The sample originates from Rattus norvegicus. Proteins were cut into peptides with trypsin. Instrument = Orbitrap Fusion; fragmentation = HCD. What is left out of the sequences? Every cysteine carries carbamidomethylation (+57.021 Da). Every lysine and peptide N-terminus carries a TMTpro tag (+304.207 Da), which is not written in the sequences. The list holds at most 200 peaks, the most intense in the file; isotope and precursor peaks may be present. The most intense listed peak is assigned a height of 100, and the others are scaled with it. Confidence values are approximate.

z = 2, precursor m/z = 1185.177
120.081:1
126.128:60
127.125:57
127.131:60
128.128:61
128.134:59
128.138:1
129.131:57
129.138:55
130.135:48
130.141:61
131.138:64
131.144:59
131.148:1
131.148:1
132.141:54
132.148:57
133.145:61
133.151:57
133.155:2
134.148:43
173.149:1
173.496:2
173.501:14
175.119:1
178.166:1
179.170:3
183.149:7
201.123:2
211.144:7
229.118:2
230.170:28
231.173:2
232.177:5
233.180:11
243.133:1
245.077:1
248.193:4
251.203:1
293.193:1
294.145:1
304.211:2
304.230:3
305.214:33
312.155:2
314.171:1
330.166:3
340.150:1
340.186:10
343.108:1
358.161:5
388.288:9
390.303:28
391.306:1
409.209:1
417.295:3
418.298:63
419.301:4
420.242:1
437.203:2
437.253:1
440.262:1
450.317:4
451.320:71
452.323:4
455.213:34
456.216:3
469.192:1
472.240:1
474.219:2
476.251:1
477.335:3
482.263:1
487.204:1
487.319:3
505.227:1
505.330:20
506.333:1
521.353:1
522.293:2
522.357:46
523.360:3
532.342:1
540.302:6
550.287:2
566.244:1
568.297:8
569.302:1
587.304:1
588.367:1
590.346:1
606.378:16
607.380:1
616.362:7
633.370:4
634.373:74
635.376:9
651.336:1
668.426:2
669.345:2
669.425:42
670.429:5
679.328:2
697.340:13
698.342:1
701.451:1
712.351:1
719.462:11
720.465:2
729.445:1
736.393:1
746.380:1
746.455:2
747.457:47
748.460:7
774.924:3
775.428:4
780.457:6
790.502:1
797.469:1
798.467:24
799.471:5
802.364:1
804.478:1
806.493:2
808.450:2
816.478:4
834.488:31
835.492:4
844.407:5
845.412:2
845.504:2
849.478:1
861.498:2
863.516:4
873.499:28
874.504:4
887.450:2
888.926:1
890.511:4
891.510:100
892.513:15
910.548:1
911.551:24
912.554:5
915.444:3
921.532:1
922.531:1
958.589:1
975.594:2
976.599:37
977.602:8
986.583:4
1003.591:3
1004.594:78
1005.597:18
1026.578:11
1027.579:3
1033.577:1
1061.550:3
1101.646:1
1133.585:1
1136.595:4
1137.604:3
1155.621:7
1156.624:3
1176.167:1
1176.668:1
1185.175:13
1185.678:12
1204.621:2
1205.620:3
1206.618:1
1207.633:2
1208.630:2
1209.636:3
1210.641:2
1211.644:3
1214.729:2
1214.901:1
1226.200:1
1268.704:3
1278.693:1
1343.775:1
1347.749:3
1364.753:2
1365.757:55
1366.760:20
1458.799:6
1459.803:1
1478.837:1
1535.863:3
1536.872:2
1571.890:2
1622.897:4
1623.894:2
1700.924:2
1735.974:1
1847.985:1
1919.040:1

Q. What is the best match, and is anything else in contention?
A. LSEISGIPLEDIEFAK - 0.99

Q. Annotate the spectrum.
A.
* 451.320 = y1 +K
* 522.357 = y2 +A
* 669.425 = y3 +F
* 798.467 = y4 +E
* 911.551 = y5 +I
* 1026.578 = y6 +D
* 1155.621 = y7 +E
* 1268.704 = y8 +L
* 1365.757 = y9 +P
* 1478.837 = y10 +I
* 1535.863 = y11 +G
* 1622.897 = y12 +S
* 1735.974 = y13 +I
* 418.298 = b1 +L
* 505.330 = b2 +S
* 634.373 = b3 +E
* 747.457 = b4 +I
* 834.488 = b5 +S
* 891.510 = b6 +G
* 1004.594 = b7 +I
* 1101.646 = b8 +P
* 1214.729 = b9 +L
* 1343.775 = b10 +E
* 1458.799 = b11 +D
* 1571.890 = b12 +I
* 1700.924 = b13 +E
* 1847.985 = b14 +F
* 1919.040 = b15 +A
* 780.457 = y4-H2O
* 1347.749 = y9-H2O
* 487.319 = b2-H2O
* 616.362 = b3-H2O
* 729.445 = b4-H2O
* 816.478 = b5-H2O
* 873.499 = b6-H2O
* 986.583 = b7-H2O
* 390.303 = a1
* 477.335 = a2
* 606.378 = a3
* 719.462 = a4
* 806.493 = a5
* 863.516 = a6
* 976.599 = a7
* 1176.167 = precursor-H2O 2+
* 1185.175 = precursor 2+
* 183.149 = int IP-CO
* 201.123 = int IS
* 211.144 = int IP
* 229.118 = int DI
* 243.133 = int EI
* 245.077 = int ED
* 312.155 = int SEI-H2O
* 330.166 = int SEI
* 340.150 = int LED-H2O
* 340.186 = int PLE
* 358.161 = int LED
* 455.213 = int PLED
* 487.204 = int EDIE
* 505.227 = int DIEF
* 568.297 = int PLEDI
* 697.340 = int PLEDIE
* 120.081 = Imm-F
* 305.214 = whole tag
* 126.128 = reporter
* 127.125 = reporter
* 127.131 = reporter
* 128.128 = reporter
* 128.134 = reporter
* 128.138 = reporter
* 129.131 = reporter
* 129.138 = reporter
* 130.135 = reporter
* 130.141 = reporter
* 131.138 = reporter
* 131.144 = reporter
* 131.148 = reporter
* 131.148 = reporter
* 132.141 = reporter
* 132.148 = reporter
* 133.145 = reporter
* 133.151 = reporter
* 133.155 = reporter
* 134.148 = reporter
* 391.306 = a1 isotope
* 419.301 = b1 isotope
* 452.323 = y1 isotope
* 456.216 = int PLED isotope
* 506.333 = b2 isotope
* 523.360 = y2 isotope
* 569.302 = int PLEDI isotope
* 607.380 = a3 isotope
* 635.376 = b3 isotope
* 670.429 = y3 isotope
* 698.342 = int PLEDIE isotope
* 720.465 = a4 isotope
* 748.460 = b4 isotope
* 799.471 = y4 isotope
* 835.492 = b5 isotope
* 874.504 = b6-H2O isotope
* 892.513 = b6 isotope
* 912.554 = y5 isotope
* 977.602 = a7 isotope
* 1005.597 = b7 isotope
* 1027.579 = y6 isotope
* 1156.624 = y7 isotope
* 1176.668 = precursor-H2O 2+ isotope
* 1185.678 = precursor 2+ isotope
* 1366.760 = y9 isotope
* 1459.803 = b11 isotope
* 1536.872 = y11 isotope
* 1623.894 = y12 isotope